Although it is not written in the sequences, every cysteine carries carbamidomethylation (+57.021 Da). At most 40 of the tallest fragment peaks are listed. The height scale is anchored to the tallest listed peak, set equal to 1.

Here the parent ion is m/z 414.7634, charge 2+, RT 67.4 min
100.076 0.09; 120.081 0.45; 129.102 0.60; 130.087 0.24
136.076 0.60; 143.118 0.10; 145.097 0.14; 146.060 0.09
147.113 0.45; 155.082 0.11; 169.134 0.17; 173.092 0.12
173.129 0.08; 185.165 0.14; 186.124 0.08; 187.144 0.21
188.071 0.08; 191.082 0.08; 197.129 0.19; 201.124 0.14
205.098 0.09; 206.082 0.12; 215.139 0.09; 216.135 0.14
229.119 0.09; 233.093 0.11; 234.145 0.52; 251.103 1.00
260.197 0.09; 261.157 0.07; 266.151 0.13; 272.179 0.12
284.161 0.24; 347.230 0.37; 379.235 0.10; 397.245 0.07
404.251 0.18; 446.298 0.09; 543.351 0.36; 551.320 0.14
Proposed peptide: VLEIINK - 50%
Assigned peaks: 129.10 (y1-H2O), 130.09 (y1-NH3), 147.11 (y1), 185.17 (a2), 261.16 (y2)

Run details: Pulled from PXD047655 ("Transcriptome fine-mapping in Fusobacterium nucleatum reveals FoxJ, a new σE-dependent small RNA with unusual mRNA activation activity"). Taxonomy: Fusobacterium nucleatum subsp. nucleatum ATCC 23726. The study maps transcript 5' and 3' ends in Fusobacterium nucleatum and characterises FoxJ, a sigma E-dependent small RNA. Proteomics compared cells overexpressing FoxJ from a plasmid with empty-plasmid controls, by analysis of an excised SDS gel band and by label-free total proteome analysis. Sample details: strain: ATCC 23726; material: cells; genome: NZ_CP028109.1. Enzyme used for proteolysis: trypsin. Spectra from Orbitrap Fusion, fragmentation method HCD.